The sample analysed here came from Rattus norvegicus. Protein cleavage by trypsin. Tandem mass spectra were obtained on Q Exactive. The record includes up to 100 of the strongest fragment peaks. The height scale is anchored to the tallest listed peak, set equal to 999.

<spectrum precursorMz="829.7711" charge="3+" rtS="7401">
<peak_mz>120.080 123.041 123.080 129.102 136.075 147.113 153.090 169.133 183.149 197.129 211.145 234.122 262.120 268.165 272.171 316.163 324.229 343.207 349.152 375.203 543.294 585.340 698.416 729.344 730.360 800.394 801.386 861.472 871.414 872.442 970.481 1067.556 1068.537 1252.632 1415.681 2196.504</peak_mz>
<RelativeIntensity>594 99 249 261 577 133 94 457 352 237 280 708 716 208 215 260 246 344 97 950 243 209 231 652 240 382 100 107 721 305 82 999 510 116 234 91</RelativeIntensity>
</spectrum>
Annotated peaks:
120.080: F immonium
136.075: Y immonium
169.133: internal PV-CO
183.149: internal LP-CO
197.129: internal PV
211.145: internal LP
234.122: a2+
262.120: b2+
268.165: internal PVA
272.171: y2+
324.229: internal LPI
343.207: y3+
349.152: internal YGQ
375.203: b3+
543.294: y5+
585.340: b5+
698.416: b6+
729.344: y7+
800.394: y8+
871.414: y9+
970.481: y10+
1067.556: y11+
1252.632: y13+
1415.681: y14+
Likeliest peptide: NFLPILFNLYGQPVAAGEAEAPR [secure, 99%]
Mods: none
Mass error: -1.7 ppm
Explained intensity: 80%
Bonds covered: 14 of 22
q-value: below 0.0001